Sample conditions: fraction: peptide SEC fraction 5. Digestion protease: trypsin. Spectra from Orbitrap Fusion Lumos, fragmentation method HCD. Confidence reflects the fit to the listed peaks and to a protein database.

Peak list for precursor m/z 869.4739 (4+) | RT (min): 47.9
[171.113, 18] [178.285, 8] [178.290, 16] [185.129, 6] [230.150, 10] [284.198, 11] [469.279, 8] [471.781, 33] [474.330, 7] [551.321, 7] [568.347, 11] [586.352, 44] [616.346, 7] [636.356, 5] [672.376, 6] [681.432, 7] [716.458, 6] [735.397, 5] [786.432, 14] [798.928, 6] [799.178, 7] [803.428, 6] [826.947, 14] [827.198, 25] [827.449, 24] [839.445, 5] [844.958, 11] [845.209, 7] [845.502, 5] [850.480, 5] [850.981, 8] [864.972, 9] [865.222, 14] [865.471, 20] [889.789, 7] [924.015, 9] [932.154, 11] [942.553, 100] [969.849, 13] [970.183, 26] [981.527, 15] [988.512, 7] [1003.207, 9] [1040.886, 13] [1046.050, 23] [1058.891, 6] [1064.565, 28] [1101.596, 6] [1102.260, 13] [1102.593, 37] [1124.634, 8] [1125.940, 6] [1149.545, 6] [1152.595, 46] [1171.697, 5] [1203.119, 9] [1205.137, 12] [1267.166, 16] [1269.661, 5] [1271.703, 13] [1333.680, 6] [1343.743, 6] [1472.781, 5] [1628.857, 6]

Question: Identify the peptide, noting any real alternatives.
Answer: VAIANVLKEEGFIEDFKVEGDTKPELELTLK [99%]

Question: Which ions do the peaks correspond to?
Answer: 474.330 [y4]; 716.458 [y6]; 845.502 [y7]; 942.553 [y8]; 471.781 [y8++]; 1171.697 [y10]; 586.352 [y10++]; 1343.743 [y12]; 672.376 [y12++]; 1472.781 [y13]; 786.432 [y14++]; 850.480 [y15++]; 924.015 [y16++]; 616.346 [y16+++]; 981.527 [y17++]; 1046.050 [y18++]; 1102.593 [y19++]; 735.397 [y19+++]; 803.428 [y21+++]; 1333.680 [y23++]; 932.154 [y24+++]; 969.849 [y25+++]; 1040.886 [y27+++]; 1064.565 [y28+++]; 1102.260 [y29+++]; 826.947 [y29++++]; 1125.940 [y30+++]; 171.113 [b2]; 284.198 [b3]; 469.279 [b5]; 568.347 [b6]; 681.432 [b7]; 1124.634 [b11]; 1271.703 [b12]; 636.356 [b12++]; 1628.857 [b15]; 1152.595 [b21++]; 1203.119 [b22++]; 1267.166 [b23++]; 551.321 [b6-NH3]; 864.972 [prec-H2O++++]; 865.222 [prec-NH3++++]; 185.129 [int AI]; 230.150 [int TK]; 827.198 [y29++++ isotope]; 827.449 [y29++++ 2nd isotope]; 850.981 [y15++ isotope]; 865.471 [prec-NH3++++ isotope]; 970.183 [y25+++ isotope]